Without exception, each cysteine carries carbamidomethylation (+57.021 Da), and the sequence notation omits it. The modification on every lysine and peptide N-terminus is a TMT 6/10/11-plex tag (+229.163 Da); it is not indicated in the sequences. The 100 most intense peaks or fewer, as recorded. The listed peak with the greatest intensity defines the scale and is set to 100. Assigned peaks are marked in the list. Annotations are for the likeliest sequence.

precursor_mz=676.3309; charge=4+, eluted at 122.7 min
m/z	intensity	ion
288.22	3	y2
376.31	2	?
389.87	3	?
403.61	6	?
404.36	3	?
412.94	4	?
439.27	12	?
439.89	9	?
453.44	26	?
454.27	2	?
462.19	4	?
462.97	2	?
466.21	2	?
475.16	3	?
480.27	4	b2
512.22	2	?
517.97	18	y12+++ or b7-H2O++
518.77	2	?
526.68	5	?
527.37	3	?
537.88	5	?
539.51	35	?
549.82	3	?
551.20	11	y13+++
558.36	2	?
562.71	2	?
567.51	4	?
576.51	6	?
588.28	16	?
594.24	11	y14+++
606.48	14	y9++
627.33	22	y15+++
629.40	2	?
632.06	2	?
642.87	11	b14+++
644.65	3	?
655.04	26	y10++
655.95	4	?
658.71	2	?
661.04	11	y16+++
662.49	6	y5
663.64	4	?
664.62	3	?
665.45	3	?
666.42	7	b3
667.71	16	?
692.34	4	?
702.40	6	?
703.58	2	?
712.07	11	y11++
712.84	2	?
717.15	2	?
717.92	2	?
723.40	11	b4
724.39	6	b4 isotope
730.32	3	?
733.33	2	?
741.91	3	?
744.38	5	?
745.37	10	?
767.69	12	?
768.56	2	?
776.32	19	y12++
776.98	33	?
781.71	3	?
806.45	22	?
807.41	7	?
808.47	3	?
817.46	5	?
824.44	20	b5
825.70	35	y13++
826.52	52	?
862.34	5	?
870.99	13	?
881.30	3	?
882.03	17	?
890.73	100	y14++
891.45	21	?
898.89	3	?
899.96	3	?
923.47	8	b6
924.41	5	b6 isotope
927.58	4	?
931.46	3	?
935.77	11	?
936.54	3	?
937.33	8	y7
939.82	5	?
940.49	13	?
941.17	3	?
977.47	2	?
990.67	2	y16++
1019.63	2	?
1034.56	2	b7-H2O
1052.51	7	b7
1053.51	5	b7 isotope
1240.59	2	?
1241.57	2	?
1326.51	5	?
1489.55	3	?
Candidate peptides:
1) YSWGTVEVENPHHCDFLNLR: almost certain, 99%
PTMs: only the fixed ones; Calculated mass: 2701.2910 Da; Precursor mass error: +1.3 ppm; Share of listed intensity explained: 43%; Protein: Septin-1 (SEPTIN1, Q8WYJ6); Stretches of unproven order: Y1-S2, F16-N18, L19-R20

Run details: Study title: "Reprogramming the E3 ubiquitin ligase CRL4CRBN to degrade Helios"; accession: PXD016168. The sample derives from Homo sapiens. The sample: run type: fraction series; strain: Jurkat; material: cells; health: T-cell acute lymphoblastic leukemia cell line; time: 4 hours; tmt channels: vehicle (DMSO) x3, ALV1 1 µM, ALV2 1 µM; fraction: 1. Protease for the digest: trypsin. Precursors were fragmented using CID; instrument: Orbitrap Fusion Lumos. Expect fragment mass errors of up to 0.5 m/z.